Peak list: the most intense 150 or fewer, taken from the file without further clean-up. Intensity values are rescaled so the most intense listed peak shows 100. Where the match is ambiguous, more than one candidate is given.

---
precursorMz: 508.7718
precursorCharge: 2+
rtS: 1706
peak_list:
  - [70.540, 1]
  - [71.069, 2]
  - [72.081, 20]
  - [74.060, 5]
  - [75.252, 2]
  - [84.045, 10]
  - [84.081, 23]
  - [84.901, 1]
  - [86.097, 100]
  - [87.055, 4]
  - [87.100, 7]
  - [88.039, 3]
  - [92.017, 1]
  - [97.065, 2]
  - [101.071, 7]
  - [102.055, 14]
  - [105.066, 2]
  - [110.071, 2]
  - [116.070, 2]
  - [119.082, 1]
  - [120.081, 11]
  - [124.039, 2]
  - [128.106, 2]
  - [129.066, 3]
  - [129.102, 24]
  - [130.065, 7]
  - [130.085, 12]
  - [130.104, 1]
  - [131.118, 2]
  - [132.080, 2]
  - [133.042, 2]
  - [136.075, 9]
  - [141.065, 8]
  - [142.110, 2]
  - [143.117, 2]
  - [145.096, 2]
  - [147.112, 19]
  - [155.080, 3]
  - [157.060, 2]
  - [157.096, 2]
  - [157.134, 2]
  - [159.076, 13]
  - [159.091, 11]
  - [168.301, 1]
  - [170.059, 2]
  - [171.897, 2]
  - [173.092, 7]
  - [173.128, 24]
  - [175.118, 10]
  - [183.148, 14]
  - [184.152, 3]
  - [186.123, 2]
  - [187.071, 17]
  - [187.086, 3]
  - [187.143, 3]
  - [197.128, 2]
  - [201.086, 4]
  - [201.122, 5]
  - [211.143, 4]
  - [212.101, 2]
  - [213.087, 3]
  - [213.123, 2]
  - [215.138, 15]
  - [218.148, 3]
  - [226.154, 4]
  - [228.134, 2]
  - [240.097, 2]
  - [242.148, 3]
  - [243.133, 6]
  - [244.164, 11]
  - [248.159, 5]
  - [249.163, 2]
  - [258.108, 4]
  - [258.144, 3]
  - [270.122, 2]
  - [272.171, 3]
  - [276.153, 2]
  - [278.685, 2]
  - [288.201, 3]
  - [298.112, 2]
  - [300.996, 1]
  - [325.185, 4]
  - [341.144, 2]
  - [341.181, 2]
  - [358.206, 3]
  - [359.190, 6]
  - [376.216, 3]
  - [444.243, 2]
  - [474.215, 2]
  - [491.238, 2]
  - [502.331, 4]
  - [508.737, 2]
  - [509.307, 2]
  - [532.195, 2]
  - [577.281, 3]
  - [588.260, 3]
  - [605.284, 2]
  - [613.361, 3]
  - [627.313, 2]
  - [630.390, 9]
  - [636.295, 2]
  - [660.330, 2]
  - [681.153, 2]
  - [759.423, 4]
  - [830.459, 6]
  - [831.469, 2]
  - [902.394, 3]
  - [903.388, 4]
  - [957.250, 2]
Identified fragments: y1 = 175.118; y2 = 288.201; y4 = 502.331; y5 = 630.390; y6 = 759.423; y7 = 830.459; b2 = 187.071; b3 = 258.108; y5-NH3 = 613.361; b3-H2O = 240.097; a2 = 159.076; immonium T = 74.060; immonium E-H2O = 84.045; immonium L/I = 86.097; immonium Q = 101.071; immonium E = 102.055; immonium L/I isotope = 87.100; y7 isotope = 831.469
Peptide: GEAEQTLLR
Confidence: 0.99
Elemental formula: C42H73N13O16
Theoretical neutral mass: 1015.5298 Da
Precursor mass error: -0.8 ppm
Matched intensity: 36%
Bond coverage: 6 of 8
Source protein: Formimidoyltransferase-cyclodeaminase (NITMOv2_4516, A0A0K2GIX2)
Taxon: Nitrospira moscoviensis
Order not fixed by the main ion series: G1-E2, T6-L7

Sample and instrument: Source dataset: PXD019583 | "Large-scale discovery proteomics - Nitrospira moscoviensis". The specimen is from Nitrospira moscoviensis. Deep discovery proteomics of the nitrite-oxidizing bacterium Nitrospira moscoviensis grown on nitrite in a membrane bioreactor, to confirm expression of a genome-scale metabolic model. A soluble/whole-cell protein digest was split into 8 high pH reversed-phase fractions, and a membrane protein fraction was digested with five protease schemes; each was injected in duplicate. Proteolytic enzyme: trypsin. Source instrument: Q Exactive.